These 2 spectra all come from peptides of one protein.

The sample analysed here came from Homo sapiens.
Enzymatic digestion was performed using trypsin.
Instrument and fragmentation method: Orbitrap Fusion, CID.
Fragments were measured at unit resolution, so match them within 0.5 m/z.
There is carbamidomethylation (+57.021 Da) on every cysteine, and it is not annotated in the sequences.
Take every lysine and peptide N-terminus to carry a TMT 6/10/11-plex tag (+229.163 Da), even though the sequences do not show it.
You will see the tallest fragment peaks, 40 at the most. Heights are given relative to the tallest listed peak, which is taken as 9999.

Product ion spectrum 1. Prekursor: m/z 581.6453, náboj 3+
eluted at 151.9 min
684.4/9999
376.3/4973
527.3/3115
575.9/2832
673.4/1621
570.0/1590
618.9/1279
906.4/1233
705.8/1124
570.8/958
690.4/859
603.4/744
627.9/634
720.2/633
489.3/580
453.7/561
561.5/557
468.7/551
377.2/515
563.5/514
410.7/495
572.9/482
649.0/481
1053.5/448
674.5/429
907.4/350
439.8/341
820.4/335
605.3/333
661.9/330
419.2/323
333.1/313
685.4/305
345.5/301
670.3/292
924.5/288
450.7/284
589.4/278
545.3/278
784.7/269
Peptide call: NFNDWFSNIK
Match confidence: 99%
Annotated peaks:
684.4/9999 = b9(2+)
376.3/4973 = y1
527.3/3115 = b6(2+)
575.9/2832 = p-H2O(3+)
673.4/1621 = y4-NH3
570.0/1590 = y7(2+)
618.9/1279 = b8-H2O(2+)
906.4/1233 = b5
705.8/1124 = unassigned
570.8/958 = unassigned
690.4/859 = y4
603.4/744 = y3
627.9/634 = b8(2+)
720.2/633 = b4
489.3/580 = y2
453.7/561 = b5(2+)
561.5/557 = unassigned
468.7/551 = unassigned
377.2/515 = y1 13C
563.5/514 = unassigned
410.7/495 = unassigned
572.9/482 = unassigned
649.0/481 = unassigned
1053.5/448 = b6
674.5/429 = y4-NH3 13C
907.4/350 = b5 13C
439.8/341 = unassigned
820.4/335 = unassigned
605.3/333 = b3
661.9/330 = unassigned
419.2/323 = y5(2+)
333.1/313 = unassigned
685.4/305 = unassigned
345.5/301 = unassigned
670.3/292 = unassigned
924.5/288 = unassigned
450.7/284 = unassigned
589.4/278 = unassigned
545.3/278 = unassigned
784.7/269 = unassigned

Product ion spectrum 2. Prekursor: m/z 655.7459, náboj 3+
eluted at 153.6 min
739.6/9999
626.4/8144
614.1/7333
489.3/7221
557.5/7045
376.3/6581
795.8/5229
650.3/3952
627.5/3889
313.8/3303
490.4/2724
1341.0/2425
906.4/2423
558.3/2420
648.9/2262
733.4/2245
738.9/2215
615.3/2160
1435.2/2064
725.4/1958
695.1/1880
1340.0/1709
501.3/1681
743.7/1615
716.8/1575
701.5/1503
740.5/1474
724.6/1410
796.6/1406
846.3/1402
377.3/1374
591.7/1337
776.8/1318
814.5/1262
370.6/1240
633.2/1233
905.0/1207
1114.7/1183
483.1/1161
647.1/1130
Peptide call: TAVISIGNQLLHLK
Match confidence: 99%
Annotated peaks:
739.6/9999 = y4
626.4/8144 = y3
614.1/7333 = b10(2+)
489.3/7221 = y2
557.5/7045 = b9(2+)
376.3/6581 = y1
795.8/5229 = b13(2+)
650.3/3952 = unassigned
627.5/3889 = y3 13C
313.8/3303 = y3(2+)
490.4/2724 = y2 13C
1341.0/2425 = unassigned
906.4/2423 = unassigned
558.3/2420 = unassigned
648.9/2262 = unassigned
733.4/2245 = y11(2+)
738.9/2215 = b12(2+)
615.3/2160 = unassigned
1435.2/2064 = unassigned
725.4/1958 = unassigned
695.1/1880 = unassigned
1340.0/1709 = unassigned
501.3/1681 = b3
743.7/1615 = unassigned
716.8/1575 = unassigned
701.5/1503 = b5
740.5/1474 = y4 13C
724.6/1410 = unassigned
796.6/1406 = unassigned
846.3/1402 = unassigned
377.3/1374 = y1 13C
591.7/1337 = unassigned
776.8/1318 = unassigned
814.5/1262 = b6
370.6/1240 = unassigned
633.2/1233 = y9(2+)
905.0/1207 = unassigned
1114.7/1183 = unassigned
483.1/1161 = unassigned
647.1/1130 = unassigned

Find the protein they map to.
Nesprin-2 (SYNE2, Q8WXH0).